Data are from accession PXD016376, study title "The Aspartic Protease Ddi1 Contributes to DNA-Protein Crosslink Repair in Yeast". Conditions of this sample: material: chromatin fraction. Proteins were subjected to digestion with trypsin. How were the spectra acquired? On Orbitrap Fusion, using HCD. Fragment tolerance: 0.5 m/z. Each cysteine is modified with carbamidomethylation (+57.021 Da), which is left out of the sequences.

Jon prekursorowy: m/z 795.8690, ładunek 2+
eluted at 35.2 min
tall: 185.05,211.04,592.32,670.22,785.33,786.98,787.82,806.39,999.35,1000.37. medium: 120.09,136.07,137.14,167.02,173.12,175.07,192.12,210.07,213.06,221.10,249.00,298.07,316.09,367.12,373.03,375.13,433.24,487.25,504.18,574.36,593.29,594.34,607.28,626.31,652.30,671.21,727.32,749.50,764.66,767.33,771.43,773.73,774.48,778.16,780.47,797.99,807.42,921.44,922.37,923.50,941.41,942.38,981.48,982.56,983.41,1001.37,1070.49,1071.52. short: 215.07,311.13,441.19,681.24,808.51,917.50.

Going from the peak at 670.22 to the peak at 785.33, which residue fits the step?
Between the peaks lies a gap of 115.11, matching aspartate (D), for which the residue mass is 115.03.

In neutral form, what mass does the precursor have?
Subtract 1.00728 from the m/z and multiply the result by 2: 1589.723 Da.

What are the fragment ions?
185.05 → y1 +R(+10.01)
316.09 → y2 +M
592.32 → y4 +YI
806.39 → y6 +VD
921.44 → y7 +D
367.12 → b3 +R(+10.01)AE
670.22 → b6 +STD
785.33 → b7 +D
999.35 → b9 +VD
167.02 → y1-H2O
298.07 → y2-H2O
574.36 → y4-H2O
221.10 → b2-NH3
652.30 → b6-H2O
767.33 → b7-H2O
981.48 → b9-H2O
210.07 → a2
786.98 → p-H2O++
136.07 → immonium Y
593.29 → y4 isotope
671.21 → b6 isotope
807.42 → y6 isotope
922.37 → y7 isotope
1000.37 → b9 isotope

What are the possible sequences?
R(+10.01)AESTDDVDYIMR(+10.01)
Match confidence: 99%

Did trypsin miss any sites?
Zero.